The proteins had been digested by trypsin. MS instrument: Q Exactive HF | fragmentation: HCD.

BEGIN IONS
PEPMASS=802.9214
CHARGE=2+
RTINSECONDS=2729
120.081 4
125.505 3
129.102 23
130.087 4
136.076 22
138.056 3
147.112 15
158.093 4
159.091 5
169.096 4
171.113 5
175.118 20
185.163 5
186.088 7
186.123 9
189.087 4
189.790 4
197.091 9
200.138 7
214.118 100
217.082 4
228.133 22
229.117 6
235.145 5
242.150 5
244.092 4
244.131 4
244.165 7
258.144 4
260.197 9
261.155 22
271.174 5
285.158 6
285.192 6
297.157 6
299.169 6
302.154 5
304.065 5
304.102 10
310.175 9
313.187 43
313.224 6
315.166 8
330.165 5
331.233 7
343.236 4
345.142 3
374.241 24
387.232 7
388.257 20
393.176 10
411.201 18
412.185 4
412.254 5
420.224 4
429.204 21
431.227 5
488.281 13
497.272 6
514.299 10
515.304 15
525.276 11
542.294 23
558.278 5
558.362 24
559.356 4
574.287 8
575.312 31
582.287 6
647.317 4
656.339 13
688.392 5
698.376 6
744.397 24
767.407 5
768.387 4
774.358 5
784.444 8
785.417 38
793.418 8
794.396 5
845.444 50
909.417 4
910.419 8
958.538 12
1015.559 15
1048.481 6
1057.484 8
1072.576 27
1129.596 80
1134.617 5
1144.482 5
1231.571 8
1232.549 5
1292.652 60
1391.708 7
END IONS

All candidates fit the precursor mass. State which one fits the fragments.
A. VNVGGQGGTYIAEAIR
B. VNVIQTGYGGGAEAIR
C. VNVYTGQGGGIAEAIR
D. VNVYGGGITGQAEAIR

Candidate D, VNVYGGGITGQAEAIR.

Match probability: 99%
Identified fragments:
mz,ion
175.12,y1
488.28,y4
744.40,y7
845.44,y8
958.54,y9
1015.56,y10
1072.58,y11
1129.60,y12
1292.65,y13
1391.71,y14
214.12,b2
313.19,b3
647.32,b7
158.09,y1-NH3
271.17,y2-NH3
542.29,y5-NH3
197.09,b2-NH3
186.12,a2
285.19,a3
794.40,precursor-NH3++
171.11,int(GI)
186.09,int(GQ)
228.13,int(GGI)
285.16,int(GGGI)
136.08,Imm-Y